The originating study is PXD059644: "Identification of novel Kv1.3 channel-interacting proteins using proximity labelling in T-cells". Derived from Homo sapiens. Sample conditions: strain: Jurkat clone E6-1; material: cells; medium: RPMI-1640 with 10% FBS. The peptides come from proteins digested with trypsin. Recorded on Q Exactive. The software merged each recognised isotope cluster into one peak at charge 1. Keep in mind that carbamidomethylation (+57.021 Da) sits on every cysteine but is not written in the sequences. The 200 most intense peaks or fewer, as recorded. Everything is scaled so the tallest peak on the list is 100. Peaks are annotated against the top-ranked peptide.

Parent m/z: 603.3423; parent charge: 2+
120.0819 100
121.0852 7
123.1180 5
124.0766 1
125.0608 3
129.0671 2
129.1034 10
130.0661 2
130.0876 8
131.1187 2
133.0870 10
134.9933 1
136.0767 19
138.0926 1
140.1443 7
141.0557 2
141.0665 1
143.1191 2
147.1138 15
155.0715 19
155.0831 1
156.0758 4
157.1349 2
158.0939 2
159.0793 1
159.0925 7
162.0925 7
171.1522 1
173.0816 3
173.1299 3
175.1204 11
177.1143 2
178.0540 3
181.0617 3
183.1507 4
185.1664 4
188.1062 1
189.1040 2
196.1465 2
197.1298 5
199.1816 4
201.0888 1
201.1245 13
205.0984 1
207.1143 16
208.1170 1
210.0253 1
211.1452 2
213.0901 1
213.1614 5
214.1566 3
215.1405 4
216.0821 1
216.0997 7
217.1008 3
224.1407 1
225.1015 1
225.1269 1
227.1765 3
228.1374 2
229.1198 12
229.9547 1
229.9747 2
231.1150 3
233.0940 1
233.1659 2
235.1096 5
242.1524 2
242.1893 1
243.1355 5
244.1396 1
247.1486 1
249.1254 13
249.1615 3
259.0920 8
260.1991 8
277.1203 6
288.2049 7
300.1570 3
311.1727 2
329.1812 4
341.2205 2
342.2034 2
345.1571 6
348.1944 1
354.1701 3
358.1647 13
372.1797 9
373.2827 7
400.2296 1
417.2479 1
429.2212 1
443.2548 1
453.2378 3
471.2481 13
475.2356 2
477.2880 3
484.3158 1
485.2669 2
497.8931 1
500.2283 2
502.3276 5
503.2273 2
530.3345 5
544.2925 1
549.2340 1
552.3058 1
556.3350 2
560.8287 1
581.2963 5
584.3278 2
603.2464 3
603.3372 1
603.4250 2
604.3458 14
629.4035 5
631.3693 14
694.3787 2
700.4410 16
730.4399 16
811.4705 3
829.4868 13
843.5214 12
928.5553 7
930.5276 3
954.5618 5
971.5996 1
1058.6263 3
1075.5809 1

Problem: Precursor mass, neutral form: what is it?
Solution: Applying (m/z − 1.00728) × 2 yields 1204.670 Da.

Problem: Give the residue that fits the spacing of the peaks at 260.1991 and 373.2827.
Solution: The peaks are 113.0836 apart, matching leucine or isoleucine (L/I) with residue mass 113.0841.

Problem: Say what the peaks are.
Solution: y1 +K at 147.11, y2 +L at 260.20, y3 +L at 373.28, y4 +E at 502.33, y5 +E at 631.37, y6 +V at 730.44, y7 +L at 843.52, y9 +SQ at 1058.63, b2 +FS at 235.11, y1-H2O at 129.10, y1-NH3 at 130.09, y2-H2O at 242.19, y4-H2O at 484.32, y8-NH3 at 954.56, y8-H2O 2+ at 477.29, b3-H2O at 345.16, a2 at 207.11, int(QLV) at 341.22, int(LVE) at 342.20, int(EEL-H2O) at 354.17, int(VEE) at 358.16, int(EEL) at 372.18, int(LVEE) at 471.25, int(EELL) at 485.27, immonium F at 120.08, immonium F M+1 at 121.09, a2 M+1 at 208.12

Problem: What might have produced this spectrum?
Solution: FSQLVEELLK (high, 99%)